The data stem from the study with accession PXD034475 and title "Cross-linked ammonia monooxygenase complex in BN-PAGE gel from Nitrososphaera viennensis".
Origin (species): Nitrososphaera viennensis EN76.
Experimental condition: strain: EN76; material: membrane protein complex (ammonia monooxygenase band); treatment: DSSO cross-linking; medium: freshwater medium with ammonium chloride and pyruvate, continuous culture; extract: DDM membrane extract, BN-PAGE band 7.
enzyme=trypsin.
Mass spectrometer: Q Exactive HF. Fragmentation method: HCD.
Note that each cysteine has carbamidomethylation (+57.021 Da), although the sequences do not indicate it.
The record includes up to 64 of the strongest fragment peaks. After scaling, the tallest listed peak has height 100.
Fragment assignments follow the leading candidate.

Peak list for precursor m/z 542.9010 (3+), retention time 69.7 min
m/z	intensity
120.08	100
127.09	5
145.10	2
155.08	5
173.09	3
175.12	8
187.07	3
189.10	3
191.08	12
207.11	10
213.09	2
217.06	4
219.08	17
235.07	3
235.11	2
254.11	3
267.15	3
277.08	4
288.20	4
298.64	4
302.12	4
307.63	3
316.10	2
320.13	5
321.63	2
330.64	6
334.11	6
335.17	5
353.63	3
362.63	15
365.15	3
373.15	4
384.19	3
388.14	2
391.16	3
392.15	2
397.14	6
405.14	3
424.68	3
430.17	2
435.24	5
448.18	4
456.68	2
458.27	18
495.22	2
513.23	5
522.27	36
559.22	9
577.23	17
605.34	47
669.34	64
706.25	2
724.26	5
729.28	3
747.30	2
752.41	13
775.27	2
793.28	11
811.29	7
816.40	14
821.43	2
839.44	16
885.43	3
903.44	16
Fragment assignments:
  175.12 y1
  288.20 y2
  435.24 y3
  522.27 y4
  669.34 y5
  335.17 y5 2+
  816.40 y6
  903.44 y7
  235.07 b2
  724.26 b7
  811.29 b8
  458.27 y4-CH4SO
  605.34 y5-CH4SO
  752.41 y6-CH4SO
  839.44 y7-CH4SO
  885.43 y7-H2O
  217.06 b2-H2O
  706.25 b7-H2O
  793.28 b8-H2O
  145.10 AT-CO internal
  155.08 AT-H2O internal
  173.09 AT internal
  187.07 GE internal
  191.08 MS-CO internal
  207.11 SF-CO internal
  219.08 MS internal
  235.11 SF internal
  405.14 GEMS internal
  120.08 imm F
Top hit: M[+31.9898]ATAGEMSFFSM[+15.9949]LR - likely; alternatively MATAGEM[+31.9898]SFFSM[+15.9949]LR - long shot
The site of the modification is ambiguous.
Species: Nitrososphaera viennensis | Observed mass: 1625.681 Da